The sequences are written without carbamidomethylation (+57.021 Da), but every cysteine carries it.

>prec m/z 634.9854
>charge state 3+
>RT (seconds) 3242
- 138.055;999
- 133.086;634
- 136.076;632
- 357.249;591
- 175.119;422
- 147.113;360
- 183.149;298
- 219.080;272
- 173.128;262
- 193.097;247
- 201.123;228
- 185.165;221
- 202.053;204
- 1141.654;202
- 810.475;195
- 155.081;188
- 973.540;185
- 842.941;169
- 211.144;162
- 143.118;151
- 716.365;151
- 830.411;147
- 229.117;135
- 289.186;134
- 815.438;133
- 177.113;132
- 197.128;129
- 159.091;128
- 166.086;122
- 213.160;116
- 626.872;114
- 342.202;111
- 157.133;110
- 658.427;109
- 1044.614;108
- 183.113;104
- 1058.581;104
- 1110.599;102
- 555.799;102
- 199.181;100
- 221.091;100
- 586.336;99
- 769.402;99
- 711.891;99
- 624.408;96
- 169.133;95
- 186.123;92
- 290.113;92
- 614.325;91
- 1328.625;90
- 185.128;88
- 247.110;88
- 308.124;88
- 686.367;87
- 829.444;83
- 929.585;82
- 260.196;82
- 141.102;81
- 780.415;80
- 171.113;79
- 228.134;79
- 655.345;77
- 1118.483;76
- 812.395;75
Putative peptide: AM(+15.99)FDLAQHYGEGPIPIK
ID confidence: 99%
Error: -0.1 ppm
Explained intensity: 29%
Organism: Moorella thermoacetica
Precursor neutral mass: 1901.934 Da
Stretches of unproven order: A1-M2, A6-Q7, G10-E11, G12-I14
Peak labels: {"imm(Y)": 136.076, "y(1)": 147.113, "b(2)-CH4SO": 155.081, "b(2)": 219.080, "y(2)": 260.196, "y(3)": 357.249, "y(10)^2": 555.799, "y(6)": 624.408, "y(12)^2": 655.345, "y(13)^2": 711.891, "y(14)^2": 769.402, "y(8)": 810.475, "y(15)^2": 842.941, "y(9)": 973.540, "y(10)": 1110.599}

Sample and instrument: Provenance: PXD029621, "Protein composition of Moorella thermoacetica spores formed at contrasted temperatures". The biological source of the sample is Moorella thermoacetica ATCC 39073. Sample conditions: strain: ATCC 39073; material: spores; treatment: sporulation at 55 °C; medium: meat liver agar; extract: total spore protein extract. Protease: trypsin. Fragmentation was carried out by HCD, with Exactive Plus as the instrument.